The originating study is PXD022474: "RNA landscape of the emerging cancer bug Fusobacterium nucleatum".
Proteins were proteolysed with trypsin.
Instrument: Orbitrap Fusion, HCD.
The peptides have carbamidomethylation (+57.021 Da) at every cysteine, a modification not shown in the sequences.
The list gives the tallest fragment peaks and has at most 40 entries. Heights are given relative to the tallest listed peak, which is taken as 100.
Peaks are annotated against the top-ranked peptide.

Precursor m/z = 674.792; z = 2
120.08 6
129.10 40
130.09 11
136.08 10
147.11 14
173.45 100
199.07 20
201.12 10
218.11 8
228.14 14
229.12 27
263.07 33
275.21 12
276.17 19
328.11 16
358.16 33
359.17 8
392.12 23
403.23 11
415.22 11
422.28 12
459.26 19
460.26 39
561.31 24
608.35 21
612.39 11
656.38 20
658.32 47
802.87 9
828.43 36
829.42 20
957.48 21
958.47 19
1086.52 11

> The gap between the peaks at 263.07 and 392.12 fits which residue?
The gap equals 129.05 and corresponds to glutamate (E), which has a residue mass of 129.04.

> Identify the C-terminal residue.
Lysine, written K.

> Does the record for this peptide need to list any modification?
Yes. Present: oxidation on M1.

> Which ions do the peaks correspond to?
129.10 [y1-H2O], 828.43 [y7], 263.07 [b2], 392.12 [b3], 957.48 [y8], 608.35 [y5], 199.07 [b2-CH4SO], 328.11 [b3-CH4SO], 147.11 [y1], 422.28 [y3], 275.21 [y2], 1086.52 [y9], 130.09 [y1-NH3], 136.08 [imm. Y], 120.08 [imm. F]

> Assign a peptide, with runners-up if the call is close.
M(ox)DEEGYGEFKK - 0.99

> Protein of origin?
Multifunctional fusion protein (msrB, D5RDT2), residues 481 to 491.

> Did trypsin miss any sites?
Yes: after K10 (1 in all).

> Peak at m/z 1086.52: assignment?
m/z 1086.52 is assigned as y9, that is, the last 9 residues (EEGYGEFKK), charge 1+.

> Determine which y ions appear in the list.
y1, y2, y3, y5, y7, y8 and y9.